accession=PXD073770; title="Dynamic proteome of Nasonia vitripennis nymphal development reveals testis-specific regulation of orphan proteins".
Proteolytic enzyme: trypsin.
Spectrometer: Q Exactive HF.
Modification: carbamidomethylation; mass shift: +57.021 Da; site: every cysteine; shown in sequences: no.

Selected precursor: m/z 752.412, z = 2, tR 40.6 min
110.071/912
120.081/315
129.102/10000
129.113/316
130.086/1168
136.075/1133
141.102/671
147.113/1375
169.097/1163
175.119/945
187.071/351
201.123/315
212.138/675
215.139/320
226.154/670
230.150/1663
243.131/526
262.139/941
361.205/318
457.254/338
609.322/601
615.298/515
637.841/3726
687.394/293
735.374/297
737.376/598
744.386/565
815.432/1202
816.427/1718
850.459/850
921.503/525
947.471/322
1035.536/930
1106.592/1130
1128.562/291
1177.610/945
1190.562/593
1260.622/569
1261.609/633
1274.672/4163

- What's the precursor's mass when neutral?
  1502.809 Da, the result of (m/z minus 1.00728) times 2.

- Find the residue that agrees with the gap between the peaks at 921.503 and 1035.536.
  The difference is 114.033, which corresponds to asparagine (N), residue mass 114.043.

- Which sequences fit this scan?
  1. TKPAANALQFTVDK (prob. 99%)

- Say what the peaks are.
  120.08,immonium F
129.10,y1-H2O
130.09,y1-NH3
141.10,PA-CO internal
147.11,y1
169.10,PA internal
201.12,TV internal
212.14,b2-H2O
226.15,KP internal
230.15,b2
262.14,y2
361.21,y3
609.32,y5
637.84,y12++
737.38,y6
850.46,y7
921.50,y8
1035.54,y9
1106.59,y10
1177.61,y11
1274.67,y12

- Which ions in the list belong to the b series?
  b2.

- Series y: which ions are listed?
  y1, y2, y3, y5, y6, y7, y8, y9, y10, y11 and y12.

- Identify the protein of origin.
  Ribonucleoside-diphosphate reductase (A0A7M7PXA7), residues 748 to 761.